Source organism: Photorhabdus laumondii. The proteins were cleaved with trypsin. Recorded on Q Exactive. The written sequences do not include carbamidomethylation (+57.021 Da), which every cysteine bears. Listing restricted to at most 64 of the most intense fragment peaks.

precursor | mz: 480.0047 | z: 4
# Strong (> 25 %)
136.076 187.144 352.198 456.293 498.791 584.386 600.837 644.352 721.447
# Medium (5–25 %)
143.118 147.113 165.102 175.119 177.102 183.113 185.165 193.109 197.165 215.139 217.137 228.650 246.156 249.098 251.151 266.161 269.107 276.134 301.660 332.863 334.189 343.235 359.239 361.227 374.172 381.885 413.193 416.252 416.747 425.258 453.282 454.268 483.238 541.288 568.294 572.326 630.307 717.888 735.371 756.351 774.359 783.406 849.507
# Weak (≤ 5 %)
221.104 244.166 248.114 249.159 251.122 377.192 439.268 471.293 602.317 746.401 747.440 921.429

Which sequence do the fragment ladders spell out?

The precursor at m/z 480.0047, charge 4+, has a neutral mass of 1915.990 Da.

y ladder as read from the C-terminus, with water plus a proton (19.018) as the base:
y1 175.119: +156.101 = R
y2 246.156: +71.037 = A
y3 359.239: +113.083 = L/I
y4 456.293: +97.054 = P
y5 584.386: +128.093 = K
y6 721.447: +137.061 = H
y7 849.507: +128.060 = Q
End of the y ladder to MH+: 1067.49 = a gap, not read here

Series: b; read from: N-terminus; start: a proton (1.007):
b2 215.139: +214.132 = maybe L/I + T; order not shown
b3 352.198: +137.059 = H
b4 483.238: +131.040 = M
b5 630.307: +147.069 = F
b7 774.359: +144.052 = maybe G + S; order not shown
b8 921.429: +147.070 = F

From b 921.429, y 849.507 and the neutral mass: 147.07 = F

So far the sequence reads [214.132 Da]HMF[144.052 Da]FFQHKPLAR, with masses in place of the unread parts. I and L are not distinguished.

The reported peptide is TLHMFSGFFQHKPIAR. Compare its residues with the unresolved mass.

TL accounts for the 214.132 gap (calc. 214.132).
SG accounts for the 144.052 gap (calc. 144.053).
Whole peptide: calculated 1915.988 Da, measured 1915.990.

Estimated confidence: very strong, 99%
Assigned peaks: 175.12 is y1, 187.14 is a2, 215.14 is b2, 228.65 is y4++, 246.16 is y2, 251.15 is int. LH, 266.16 is int. HK, 269.11 is int. HM, 276.13 is int. FQ, 332.86 is y8+++, 334.19 is b3-H2O, 352.20 is b3, 359.24 is y3, 361.23 is y6++, 381.89 is y9+++, 413.19 is int. FQH, 416.75 is y7-NH3++, 425.26 is y7++, 439.27 is y4-NH3, 456.29 is y4, 483.24 is b4, 498.79 is y8++, 541.29 is int. FQHK, 568.29 is y14+++, 572.33 is y9++, 584.39 is y5, 600.84 is y10++, 602.32 is a5, 630.31 is b5, 644.35 is y11++, 717.89 is y12++, 721.45 is y6, 756.35 is b7-H2O, 774.36 is b7, 783.41 is y13++, 849.51 is y7, 921.43 is b8